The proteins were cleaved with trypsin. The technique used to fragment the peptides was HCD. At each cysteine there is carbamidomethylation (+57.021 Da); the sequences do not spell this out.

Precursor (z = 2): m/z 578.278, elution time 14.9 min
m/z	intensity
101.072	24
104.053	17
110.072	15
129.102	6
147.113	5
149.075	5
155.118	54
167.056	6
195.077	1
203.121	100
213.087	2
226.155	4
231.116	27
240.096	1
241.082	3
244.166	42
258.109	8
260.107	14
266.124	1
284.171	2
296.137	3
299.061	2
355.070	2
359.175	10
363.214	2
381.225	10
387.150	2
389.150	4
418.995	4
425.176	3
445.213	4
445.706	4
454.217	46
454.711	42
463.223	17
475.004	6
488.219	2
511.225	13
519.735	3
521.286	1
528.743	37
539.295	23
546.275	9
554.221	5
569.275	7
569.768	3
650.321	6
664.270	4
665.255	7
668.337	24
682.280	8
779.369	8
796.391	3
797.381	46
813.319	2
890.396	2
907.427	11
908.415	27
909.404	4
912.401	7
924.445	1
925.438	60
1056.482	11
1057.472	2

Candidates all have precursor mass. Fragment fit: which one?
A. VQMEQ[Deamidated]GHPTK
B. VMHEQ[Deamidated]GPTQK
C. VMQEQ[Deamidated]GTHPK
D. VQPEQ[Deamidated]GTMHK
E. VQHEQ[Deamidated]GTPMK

Candidate C, VMQEQ[Deamidated]GTHPK. The b and y ion matches total 8 for A, 6 for B, 13 for C, 4 for D and 3 for E.

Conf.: 0.99
Peak assignments: {"101.072": "Imm-Q", "104.053": "Imm-M", "110.072": "Imm-H", "129.102": "y1-H2O", "147.113": "y1", "203.121": "a2", "226.155": "y2-H2O", "231.116": "b2", "240.096": "internal QE-H2O", "244.166": "y2", "258.109": "internal QE", "260.107": "internal MQ", "296.137": "internal GTH", "359.175": "b3", "363.214": "y3-H2O", "381.225": "y3", "387.150": "internal QEQ[Deamidated]", "389.150": "internal MQE", "425.176": "internal Q[Deamidated]GTH", "454.217": "y8-H2O++", "454.711": "y8-NH3++", "463.223": "y8++", "488.219": "b4", "519.735": "y9-H2O++", "521.286": "y5-H2O", "528.743": "y9++", "539.295": "y5", "569.275": "p-H2O++", "569.768": "p-NH3++", "650.321": "y6-H2O", "668.337": "y6", "779.369": "y7-H2O", "797.381": "y7", "907.427": "y8-H2O", "908.415": "y8-NH3", "925.438": "y8", "1056.482": "y9"}